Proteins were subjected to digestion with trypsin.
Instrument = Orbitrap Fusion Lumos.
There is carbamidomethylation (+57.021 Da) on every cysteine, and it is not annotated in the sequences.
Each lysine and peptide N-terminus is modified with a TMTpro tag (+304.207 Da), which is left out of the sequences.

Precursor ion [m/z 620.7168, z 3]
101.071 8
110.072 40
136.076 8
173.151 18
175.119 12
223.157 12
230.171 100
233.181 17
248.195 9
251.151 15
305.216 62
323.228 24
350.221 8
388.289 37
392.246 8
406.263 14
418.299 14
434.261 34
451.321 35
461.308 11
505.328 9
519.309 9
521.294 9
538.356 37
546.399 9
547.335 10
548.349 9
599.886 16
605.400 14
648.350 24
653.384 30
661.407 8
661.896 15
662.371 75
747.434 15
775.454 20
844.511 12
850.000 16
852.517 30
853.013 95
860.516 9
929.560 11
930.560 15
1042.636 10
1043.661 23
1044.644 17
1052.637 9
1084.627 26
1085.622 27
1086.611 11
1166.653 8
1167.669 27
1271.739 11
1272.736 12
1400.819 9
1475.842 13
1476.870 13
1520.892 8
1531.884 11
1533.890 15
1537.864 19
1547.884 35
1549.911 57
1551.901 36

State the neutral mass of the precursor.
1859.129 Da. Working: subtract the proton mass 1.00728 from the m/z, then multiply by 3.

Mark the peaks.
662.371 b3; 305.216 cleaved tag; 538.356 y2; 451.321 y1; 434.261 b1; 653.384 y3; 775.454 b4; 599.886 y5 2+; 661.896 b6 2+; 406.263 a1; 547.335 b2

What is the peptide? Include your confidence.
#1 ELDIKDSK	99%

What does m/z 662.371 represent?
Identity of m/z 662.371: b3 - the first 3 residues (ELD), charge 1+.

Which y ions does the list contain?
y1, y2, y3 and y5.

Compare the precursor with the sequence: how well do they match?
With a calculated m/z of 620.7135, the error comes to +5.4 ppm.